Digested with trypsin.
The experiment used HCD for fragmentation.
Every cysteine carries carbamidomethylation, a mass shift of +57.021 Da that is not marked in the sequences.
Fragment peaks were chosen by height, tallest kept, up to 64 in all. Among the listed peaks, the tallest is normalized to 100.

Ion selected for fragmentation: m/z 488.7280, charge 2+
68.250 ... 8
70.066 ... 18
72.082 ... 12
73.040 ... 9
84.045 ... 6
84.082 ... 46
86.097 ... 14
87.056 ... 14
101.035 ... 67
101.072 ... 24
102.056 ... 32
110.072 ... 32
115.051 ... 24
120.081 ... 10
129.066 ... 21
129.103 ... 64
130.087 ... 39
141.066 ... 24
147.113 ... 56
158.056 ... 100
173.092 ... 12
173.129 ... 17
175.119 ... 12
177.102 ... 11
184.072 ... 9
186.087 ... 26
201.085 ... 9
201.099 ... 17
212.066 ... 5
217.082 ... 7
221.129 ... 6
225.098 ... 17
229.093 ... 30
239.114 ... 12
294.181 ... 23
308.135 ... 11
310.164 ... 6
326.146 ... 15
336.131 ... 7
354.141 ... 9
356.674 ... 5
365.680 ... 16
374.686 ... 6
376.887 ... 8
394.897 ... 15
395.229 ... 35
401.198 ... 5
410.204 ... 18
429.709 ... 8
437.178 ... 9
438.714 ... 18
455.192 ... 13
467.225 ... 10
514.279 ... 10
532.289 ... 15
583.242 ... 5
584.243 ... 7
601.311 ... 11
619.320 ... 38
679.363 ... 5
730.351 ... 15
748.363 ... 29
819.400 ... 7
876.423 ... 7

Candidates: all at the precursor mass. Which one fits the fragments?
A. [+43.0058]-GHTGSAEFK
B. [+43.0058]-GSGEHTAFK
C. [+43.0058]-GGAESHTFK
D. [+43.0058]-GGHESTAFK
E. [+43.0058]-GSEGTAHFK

Result: C, [+43.0058]-GGAESHTFK.

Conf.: near certain, 99%
Ion assignments: 147.113 = y1 | 294.181 = y2 | 395.229 = y3 | 532.289 = y4 | 619.320 = y5 | 310.164 = y5^2 | 748.363 = y6 | 374.686 = y6^2 | 819.400 = y7 | 410.204 = y7^2 | 876.423 = y8 | 438.714 = y8^2 | 101.035 = b1 | 158.056 = b2 | 229.093 = b3 | 129.103 = y1-H2O | 130.087 = y1-NH3 | 514.279 = y4-H2O | 601.311 = y5-H2O | 730.351 = y6-H2O | 365.680 = y6-H2O^2 | 401.198 = y7-H2O^2 | 429.709 = y8-H2O^2 | 73.040 = a1 | 201.099 = a3 | 101.072 = GA-CO internal | 129.066 = GA internal | 173.092 = AE-CO internal | 201.085 = AE internal | 217.082 = ES internal | 225.098 = SH internal | 239.114 = HT internal | 308.135 = SHT-H2O internal | 326.146 = SHT internal | 336.131 = ESH-H2O internal | 354.141 = ESH internal | 455.192 = ESHT internal | 84.045 = immonium E-H2O | 84.082 = immonium K-NH3 | 102.056 = immonium E | 110.072 = immonium H | 120.081 = immonium F